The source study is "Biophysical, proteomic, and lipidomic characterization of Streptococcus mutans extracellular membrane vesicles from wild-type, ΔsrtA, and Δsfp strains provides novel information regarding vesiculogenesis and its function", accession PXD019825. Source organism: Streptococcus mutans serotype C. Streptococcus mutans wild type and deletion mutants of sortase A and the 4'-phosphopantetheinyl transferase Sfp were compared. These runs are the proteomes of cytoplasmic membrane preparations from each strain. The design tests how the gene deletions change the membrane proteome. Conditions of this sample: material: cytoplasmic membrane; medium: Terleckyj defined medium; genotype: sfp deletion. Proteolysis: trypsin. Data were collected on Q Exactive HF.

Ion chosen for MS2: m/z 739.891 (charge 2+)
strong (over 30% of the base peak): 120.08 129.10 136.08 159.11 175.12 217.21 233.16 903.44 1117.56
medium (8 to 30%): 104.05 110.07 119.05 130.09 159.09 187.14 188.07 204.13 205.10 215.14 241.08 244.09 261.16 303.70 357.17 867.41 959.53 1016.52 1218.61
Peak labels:
175.12 → y1 +R
903.44 → y7
1016.52 → y8 +I
1117.56 → y9 +T
1218.61 → y10 +T
261.16 → b2 +FL
233.16 → a2
187.14 → internal-LT-CO
215.14 → internal-LT
120.08 → imm F
Match: FLTTIEDELIER [fairly high, 90%]
Mods: none
Elemental formula: C66H107N15O23
Backbone bonds with an ion: 5 of 11
From protein: Aspartate--tRNA ligase 2 (aspS2, Q8DRV9)
Position in protein: 366-377
Measured neutral mass: 1477.767 Da